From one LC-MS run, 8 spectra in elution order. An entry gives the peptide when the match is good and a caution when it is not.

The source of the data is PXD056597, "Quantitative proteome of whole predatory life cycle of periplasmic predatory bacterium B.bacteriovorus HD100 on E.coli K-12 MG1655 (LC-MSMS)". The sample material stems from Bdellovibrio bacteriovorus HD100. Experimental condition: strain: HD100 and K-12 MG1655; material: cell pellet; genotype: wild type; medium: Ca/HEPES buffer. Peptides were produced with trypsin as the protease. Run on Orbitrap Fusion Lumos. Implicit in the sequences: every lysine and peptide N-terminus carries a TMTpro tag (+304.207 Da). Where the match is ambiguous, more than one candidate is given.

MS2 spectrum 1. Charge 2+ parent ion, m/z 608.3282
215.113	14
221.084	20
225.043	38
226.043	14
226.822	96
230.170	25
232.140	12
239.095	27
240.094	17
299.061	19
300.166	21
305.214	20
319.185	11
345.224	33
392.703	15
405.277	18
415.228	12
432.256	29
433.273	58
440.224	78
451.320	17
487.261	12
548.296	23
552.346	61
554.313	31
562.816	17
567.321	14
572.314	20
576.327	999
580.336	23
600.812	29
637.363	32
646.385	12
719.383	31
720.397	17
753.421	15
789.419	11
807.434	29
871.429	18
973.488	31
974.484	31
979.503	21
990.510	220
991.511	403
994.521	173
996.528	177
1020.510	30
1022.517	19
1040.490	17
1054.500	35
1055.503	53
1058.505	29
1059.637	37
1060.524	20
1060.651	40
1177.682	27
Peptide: QFGM[Oxidation]SIGR
Confidence: 90%
Peaks accounted for: y2 = 232.140 | y3 = 345.224 | y4 = 432.256 | b1 = 433.273 | b2 = 580.336 | b3 = 637.363 | b5 = 871.429 | y2-NH3 = 215.113 | y4-NH3 = 415.228 | y6-CH4SO = 572.314 | y7-CH4SO = 719.383 | b4-CH4SO = 720.397 | b5-CH4SO = 807.434 | a1 = 405.277 | a2 = 552.346 | precursor-CH4SO++ = 576.327 | whole tag = 305.214

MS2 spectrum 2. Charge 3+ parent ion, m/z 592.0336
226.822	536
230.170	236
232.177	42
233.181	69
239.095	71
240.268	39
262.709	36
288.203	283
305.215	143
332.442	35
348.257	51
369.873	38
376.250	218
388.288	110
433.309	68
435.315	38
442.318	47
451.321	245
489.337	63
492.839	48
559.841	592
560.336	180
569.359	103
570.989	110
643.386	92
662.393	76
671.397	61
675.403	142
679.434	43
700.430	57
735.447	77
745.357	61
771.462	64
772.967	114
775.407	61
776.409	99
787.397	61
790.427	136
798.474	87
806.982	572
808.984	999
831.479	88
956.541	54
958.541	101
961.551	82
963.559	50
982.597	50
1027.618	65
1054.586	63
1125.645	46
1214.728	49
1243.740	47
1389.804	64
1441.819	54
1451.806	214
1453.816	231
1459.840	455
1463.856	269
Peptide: AIADDTKK
Confidence: 90%
Peaks accounted for: y1 = 451.321 | y2++ = 442.318 | y3++ = 492.839 | y5 = 1214.728 | y6++ = 643.386 | b1 = 376.250 | b2 = 489.337 | b4 = 675.403 | b5 = 790.427 | b7++ = 662.393 | y1-H2O = 433.309 | a1 = 348.257 | whole tag = 305.215

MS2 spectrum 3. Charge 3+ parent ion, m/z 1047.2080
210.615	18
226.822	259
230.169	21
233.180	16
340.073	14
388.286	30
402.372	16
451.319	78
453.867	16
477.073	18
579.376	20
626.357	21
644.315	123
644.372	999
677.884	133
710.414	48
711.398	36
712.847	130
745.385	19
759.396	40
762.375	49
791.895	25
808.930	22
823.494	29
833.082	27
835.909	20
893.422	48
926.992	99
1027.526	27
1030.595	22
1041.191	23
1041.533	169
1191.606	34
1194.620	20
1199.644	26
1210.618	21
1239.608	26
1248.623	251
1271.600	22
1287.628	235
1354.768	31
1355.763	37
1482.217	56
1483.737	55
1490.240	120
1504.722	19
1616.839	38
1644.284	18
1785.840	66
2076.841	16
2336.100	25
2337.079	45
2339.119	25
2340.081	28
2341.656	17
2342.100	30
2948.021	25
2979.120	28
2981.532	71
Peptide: YRQEFSGDHVFDYKDPASLTR
Confidence: 90%
Peaks accounted for: y6 = 644.372 | y7 = 759.396 | y9 = 1354.768 | y9++ = 677.884 | y11 = 1616.839 | y11++ = 808.930 | y13++ = 926.992 | b8 = 1287.628 | b8++ = 644.315 | b9++ = 712.847 | b10++ = 762.375 | b11++ = 835.909 | b12 = 1785.840 | b12++ = 893.422 | b15++ = 1248.623 | y6-H2O = 626.357 | b15-H2O++ = 1239.608 | precursor-H2O+++ = 1041.191 | precursor-NH3+++ = 1041.533 | int(DYK) = 711.398 | y9 isotope = 1355.763

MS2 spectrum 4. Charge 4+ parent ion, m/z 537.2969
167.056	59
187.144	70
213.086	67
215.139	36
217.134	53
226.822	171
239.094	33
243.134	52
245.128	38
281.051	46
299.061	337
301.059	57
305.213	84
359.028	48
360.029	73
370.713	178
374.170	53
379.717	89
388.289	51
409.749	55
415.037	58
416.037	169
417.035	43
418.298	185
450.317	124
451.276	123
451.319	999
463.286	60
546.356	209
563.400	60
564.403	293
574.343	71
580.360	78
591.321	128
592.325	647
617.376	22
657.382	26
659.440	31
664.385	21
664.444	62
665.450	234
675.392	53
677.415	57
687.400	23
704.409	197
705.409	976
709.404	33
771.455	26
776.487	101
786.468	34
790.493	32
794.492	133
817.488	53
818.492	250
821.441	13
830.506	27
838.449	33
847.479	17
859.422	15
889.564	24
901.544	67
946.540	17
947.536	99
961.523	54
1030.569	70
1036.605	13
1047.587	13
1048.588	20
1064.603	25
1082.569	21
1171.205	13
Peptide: IQIGNAYPFEEEK
Confidence: 99%
Peaks accounted for: y1 = 451.319 | y2 = 580.360 | y3 = 709.404 | y4 = 838.449 | y6 = 1082.569 | b1 = 418.298 | b2 = 546.356 | b3 = 659.440 | b5 = 830.506 | b6 = 901.544 | b7 = 1064.603 | b7-NH3 = 1047.587 | a7 = 1036.605 | int(PFE) = 374.170 | whole tag = 305.213
Further peaks fit a co-eluting peptide: SAELLETLK, 3+, precursor 538.00. Ions: b2 = 463.286 | y2 = 564.403 | b3 = 592.325 | y3 = 665.450 | b4 = 705.409 | y4 = 794.492 | b5 = 818.492 | b6 = 947.536 | b7 = 1048.588

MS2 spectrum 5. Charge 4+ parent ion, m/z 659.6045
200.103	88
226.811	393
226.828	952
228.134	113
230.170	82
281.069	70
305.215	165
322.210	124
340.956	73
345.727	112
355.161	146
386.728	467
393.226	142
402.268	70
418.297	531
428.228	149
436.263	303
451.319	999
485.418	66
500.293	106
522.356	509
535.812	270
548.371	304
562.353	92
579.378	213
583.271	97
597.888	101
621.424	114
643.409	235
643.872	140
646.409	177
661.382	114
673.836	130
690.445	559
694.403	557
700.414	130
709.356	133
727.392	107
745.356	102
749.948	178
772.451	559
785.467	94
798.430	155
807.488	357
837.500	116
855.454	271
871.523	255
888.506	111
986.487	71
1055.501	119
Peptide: YSTAAGMSIGIDDM[Oxidation]VIPAAK
Confidence: 80%
Other possibilities: YSTAAGM[Oxidation]SIGIDDMVIPAAK - 10%
The peaks do not settle the modification site.
Peaks accounted for for the first candidate: y1 = 451.319 | y2 = 522.356 | y4 = 690.445 | y4++ = 345.727 | y5++ = 402.268 | b4 = 727.392 | b5 = 798.430 | b6 = 855.454 | b7 = 986.487 | int(AAG) = 200.103 | whole tag = 305.215

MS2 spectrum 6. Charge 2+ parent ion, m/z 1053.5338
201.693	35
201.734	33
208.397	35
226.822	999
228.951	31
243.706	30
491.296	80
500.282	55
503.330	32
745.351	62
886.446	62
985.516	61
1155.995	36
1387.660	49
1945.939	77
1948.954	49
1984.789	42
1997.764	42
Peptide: WVESWEVSPMAPVER
Confidence: 90%
Peaks accounted for: y4 = 500.282 | y8 = 886.446 | y9 = 985.516 | y12 = 1387.660 | b1 = 491.296

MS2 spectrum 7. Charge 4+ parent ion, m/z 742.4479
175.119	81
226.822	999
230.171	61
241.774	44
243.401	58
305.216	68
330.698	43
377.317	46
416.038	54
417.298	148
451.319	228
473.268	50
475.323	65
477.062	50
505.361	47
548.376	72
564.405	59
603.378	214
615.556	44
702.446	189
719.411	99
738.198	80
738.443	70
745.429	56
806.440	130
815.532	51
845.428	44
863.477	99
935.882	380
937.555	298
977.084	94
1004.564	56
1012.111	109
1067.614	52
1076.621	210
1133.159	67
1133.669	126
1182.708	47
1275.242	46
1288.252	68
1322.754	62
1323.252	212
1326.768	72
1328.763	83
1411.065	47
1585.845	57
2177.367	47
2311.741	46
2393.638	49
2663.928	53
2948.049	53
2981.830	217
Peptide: IGQVIEAEEIKEADKLLR
Confidence: 90%
Peaks accounted for: y1 = 175.119 | y4++ = 417.298 | y12++ = 1012.111 | y13++ = 1076.621 | y14++ = 1133.159 | y15++ = 1182.708 | y17++ = 1275.242 | b2 = 475.323 | b3 = 603.378 | b4 = 702.446 | b5 = 815.532 | b14++ = 1067.614 | precursor-NH3++++ = 738.198 | whole tag = 305.216 | precursor-NH3++++ isotope = 738.443 | y14++ isotope = 1133.669

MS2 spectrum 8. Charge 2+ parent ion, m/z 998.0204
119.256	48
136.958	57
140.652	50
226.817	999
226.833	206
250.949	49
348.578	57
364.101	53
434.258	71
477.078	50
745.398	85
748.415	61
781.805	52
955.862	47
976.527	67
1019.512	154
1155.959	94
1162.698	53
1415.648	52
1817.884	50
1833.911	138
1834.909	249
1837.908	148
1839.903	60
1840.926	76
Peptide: EQSVIDLWESLSER
Confidence: 60%
Peaks accounted for: y8 = 1019.512 | b1 = 434.258 | b4 = 748.415 | b6 = 976.527